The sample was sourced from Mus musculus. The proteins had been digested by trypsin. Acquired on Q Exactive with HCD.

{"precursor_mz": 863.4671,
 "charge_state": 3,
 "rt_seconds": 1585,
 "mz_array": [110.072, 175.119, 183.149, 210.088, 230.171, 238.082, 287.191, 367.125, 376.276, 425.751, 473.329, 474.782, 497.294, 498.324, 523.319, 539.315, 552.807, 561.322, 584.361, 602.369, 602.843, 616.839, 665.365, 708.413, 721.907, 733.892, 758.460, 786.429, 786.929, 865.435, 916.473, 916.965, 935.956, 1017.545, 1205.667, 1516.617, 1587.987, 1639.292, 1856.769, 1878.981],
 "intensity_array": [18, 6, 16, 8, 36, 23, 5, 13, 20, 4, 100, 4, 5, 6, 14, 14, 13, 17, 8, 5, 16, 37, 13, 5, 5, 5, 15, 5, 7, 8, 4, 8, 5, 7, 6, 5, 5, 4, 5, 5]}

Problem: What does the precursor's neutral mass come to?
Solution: 2587.379 Da [(m/z − 1.00728) × 3].

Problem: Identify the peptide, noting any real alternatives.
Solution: [+229.1629]-GPRPPNQQQPIEGSDGVEPK[+229.1629] (firm, 99%)

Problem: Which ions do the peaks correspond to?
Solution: tag ion = 230.171 | b1 = 287.191 | y1 = 376.276 | y2 = 473.329 | b3-NH3 = 523.319 | b8^2+ = 552.807 | y3-H2O = 584.361 | y3 = 602.369 | b9^2+ = 616.839 | b10^2+ = 665.365 | b11^2+ = 721.907 | y12-H2O^2+ = 733.892 | y5 = 758.460 | b12^2+ = 786.429 | b12^2+ isotope = 786.929 | y8 = 1017.545